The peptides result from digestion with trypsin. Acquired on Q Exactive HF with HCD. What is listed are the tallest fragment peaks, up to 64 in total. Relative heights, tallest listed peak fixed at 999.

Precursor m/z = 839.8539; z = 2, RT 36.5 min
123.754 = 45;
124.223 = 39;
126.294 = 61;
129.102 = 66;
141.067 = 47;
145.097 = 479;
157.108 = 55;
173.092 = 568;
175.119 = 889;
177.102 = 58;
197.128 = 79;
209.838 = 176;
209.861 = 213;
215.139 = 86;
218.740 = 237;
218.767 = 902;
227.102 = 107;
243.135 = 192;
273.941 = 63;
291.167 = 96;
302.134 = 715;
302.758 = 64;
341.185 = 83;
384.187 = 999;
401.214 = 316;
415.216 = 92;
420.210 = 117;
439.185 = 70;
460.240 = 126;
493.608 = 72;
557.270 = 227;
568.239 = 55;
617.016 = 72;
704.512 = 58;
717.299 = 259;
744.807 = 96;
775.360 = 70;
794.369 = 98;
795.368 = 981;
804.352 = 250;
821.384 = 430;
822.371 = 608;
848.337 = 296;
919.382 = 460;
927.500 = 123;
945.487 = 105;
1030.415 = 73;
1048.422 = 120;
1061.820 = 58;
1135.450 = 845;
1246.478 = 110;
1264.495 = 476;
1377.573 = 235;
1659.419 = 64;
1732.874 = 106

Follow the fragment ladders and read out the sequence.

The precursor, m/z 839.8539 with charge state 2+, has neutral mass 1677.693 Da.

y series, read from the C-terminus, beginning at water plus a proton (19.018):
y ion 291.167: +272.149 = an unassigned stretch
y ion 420.210: +129.043 = E
y ion 557.270: +137.060 = H
y ion 717.299: +160.029 = C(+57.02)
y ion 848.337: +131.038 = M
y ion 919.382: +71.045 = A
y ion 1048.422: +129.040 = E
y ion 1135.450: +87.028 = S
y ion 1264.495: +129.045 = E
y ion 1377.573: +113.078 = L/I
Whole peptide (MH+) minus the last y ion: 301.13 = an unassigned stretch

b-ion ladder, read starting at the N-terminus, from a single proton (1.007):
b2 173.092: +172.085 = possibly A + T (order not shown)
b3 302.134: +129.042 = E
b4 415.216: +113.082 = L/I

Result: {172.085}ELESEAMC[+57.0215]HE{272.149}, incomplete where a mass is shown. Each L may be isoleucine.

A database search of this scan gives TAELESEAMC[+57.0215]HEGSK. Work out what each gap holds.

172.085: TA, 172.085 by calculation
272.149: GSK, 272.148 by calculation
The peptide's calculated mass is 1677.697 Da.

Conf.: near certain
Ion assignments:
* 291.167 = y3
* 420.210 = y4
* 557.270 = y5
* 717.299 = y6
* 848.337 = y7
* 919.382 = y8
* 1048.422 = y9
* 1135.450 = y10
* 568.239 = y10 2+
* 1264.495 = y11
* 1377.573 = y12
* 173.092 = b2
* 302.134 = b3
* 415.216 = b4
* 129.102 = y1-H2O
* 1030.415 = y9-H2O
* 1246.478 = y11-H2O
* 744.807 = y13-H2O 2+
* 145.097 = a2